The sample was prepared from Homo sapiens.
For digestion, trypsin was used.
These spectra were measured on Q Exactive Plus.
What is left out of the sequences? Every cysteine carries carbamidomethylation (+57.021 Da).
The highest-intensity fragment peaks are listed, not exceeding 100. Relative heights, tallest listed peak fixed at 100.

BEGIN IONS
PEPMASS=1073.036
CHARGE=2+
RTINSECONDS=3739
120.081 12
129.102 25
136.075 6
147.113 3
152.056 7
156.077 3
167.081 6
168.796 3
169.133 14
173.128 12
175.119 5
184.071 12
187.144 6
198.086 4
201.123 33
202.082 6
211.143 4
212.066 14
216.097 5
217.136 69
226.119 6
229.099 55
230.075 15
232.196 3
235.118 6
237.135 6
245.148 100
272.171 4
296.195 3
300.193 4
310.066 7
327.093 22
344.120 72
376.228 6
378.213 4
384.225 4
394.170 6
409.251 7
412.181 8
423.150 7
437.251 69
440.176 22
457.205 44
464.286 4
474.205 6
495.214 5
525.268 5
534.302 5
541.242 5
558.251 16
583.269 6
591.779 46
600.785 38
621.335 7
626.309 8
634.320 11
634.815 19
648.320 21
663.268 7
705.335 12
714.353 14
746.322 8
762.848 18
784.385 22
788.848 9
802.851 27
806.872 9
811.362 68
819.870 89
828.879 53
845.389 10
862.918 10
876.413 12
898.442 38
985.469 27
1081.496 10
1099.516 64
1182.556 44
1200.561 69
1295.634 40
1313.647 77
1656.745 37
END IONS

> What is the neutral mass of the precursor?
Neutral mass: 2144.057 Da; formula: (m/z − 1.00728) × 2.

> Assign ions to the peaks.
y3 = 376.228, b2 = 201.123, b3 = 300.193, b4 = 437.251, b5 = 534.302, b6 = 621.335, b8 = 898.442, b9 = 985.469, b10 = 1099.516, b11 = 1200.561, b11(2+) = 600.785, b12 = 1313.647, b13(2+) = 714.353, b15 = 1656.745, b15(2+) = 828.879, b10-H2O = 1081.496, b11-H2O = 1182.556, b11-H2O(2+) = 591.779, b12-H2O = 1295.634, b12-H2O(2+) = 648.320, b13-H2O(2+) = 705.335, b14-NH3(2+) = 762.848, b15-H2O(2+) = 819.870, b16-H2O(2+) = 876.413, a2 = 173.128, internal NS-H2O = 184.071, internal NT-H2O = 198.086, internal NS = 202.082, internal NT = 216.097, internal ND = 230.075, internal HP = 235.118, internal VH = 237.135, internal NND = 344.120, internal LNND = 457.205, internal NDIM = 474.205, internal PSYNSN = 663.268, immonium Y = 136.075

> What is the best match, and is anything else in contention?
SIVHPSYNSNTLNNDIMLI (high)